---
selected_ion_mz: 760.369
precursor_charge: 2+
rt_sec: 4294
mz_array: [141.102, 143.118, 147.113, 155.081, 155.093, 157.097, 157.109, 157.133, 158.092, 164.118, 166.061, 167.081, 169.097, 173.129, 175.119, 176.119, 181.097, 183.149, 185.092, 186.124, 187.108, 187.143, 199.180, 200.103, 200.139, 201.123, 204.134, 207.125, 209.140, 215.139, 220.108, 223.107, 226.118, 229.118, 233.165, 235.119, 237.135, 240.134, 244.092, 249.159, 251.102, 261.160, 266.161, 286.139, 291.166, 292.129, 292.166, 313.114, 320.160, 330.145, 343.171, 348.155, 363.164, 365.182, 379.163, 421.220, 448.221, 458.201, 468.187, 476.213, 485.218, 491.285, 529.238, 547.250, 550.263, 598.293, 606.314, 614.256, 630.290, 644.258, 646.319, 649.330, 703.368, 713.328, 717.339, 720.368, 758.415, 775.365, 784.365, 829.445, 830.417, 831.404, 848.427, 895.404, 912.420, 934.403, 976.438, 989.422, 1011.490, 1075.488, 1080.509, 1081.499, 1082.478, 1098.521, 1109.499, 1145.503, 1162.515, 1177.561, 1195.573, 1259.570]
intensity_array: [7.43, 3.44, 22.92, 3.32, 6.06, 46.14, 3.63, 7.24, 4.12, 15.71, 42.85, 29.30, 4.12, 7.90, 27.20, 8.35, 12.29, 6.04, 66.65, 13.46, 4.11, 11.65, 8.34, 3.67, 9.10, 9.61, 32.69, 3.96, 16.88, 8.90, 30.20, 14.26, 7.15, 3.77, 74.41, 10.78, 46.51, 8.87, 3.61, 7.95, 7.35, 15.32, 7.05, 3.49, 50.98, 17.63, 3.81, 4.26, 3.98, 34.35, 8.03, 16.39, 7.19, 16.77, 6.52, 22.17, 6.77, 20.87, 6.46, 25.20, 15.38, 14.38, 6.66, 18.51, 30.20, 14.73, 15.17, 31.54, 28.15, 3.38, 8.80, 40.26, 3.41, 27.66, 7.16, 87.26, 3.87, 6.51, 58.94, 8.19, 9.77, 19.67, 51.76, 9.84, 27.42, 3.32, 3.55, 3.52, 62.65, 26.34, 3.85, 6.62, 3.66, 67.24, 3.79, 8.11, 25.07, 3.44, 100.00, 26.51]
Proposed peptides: {"FLPSYQAVEYM(+15.99)R": "99%"}
Modified residues: oxidation on M11; Formula: C70H102N16O20S; Share of listed intensity explained: 55%; Backbone bonds with an ion: 9 of 11; Taxon: Equus caballus; Neutral mass: 1518.723 Da; Residues whose order the peaks leave open: F1-L2, Y10-M11
Ions assigned: 157.109 (y1-H2O), 158.092 (y1-NH3), 175.119 (y1), 233.165 (a2), 261.160 (b2), 330.145 (PSY-H2O internal), 348.155 (PSY internal), 363.164 (YQA internal), 379.163 (SYQ internal), 421.220 (y3-CH4SO), 468.187 (y3-NH3), 476.213 (PSYQ internal), 485.218 (y3), 529.238 (y8-H2O^2), 547.250 (PSYQA internal), 550.263 (y4-CH4SO), 598.293 (y10-CH4SO^2), 614.256 (y4), 630.290 (y10^2), 646.319 (PSYQAV internal), 649.330 (y5-CH4SO), 713.328 (y5), 720.368 (y6-CH4SO), 784.365 (y6), 848.427 (y7-CH4SO), 895.404 (y7-NH3), 912.420 (y7), 1011.490 (y8-CH4SO), 1075.488 (y8), 1098.521 (y9-CH4SO), 1145.503 (y9-NH3), 1162.515 (y9), 1195.573 (y10-CH4SO), 1259.570 (y10)

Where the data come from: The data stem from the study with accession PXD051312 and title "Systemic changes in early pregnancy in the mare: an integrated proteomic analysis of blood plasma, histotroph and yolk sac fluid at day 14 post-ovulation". The sample under study is from Equus caballus. Cleaved with trypsin. For these spectra the fragmentation method was HCD.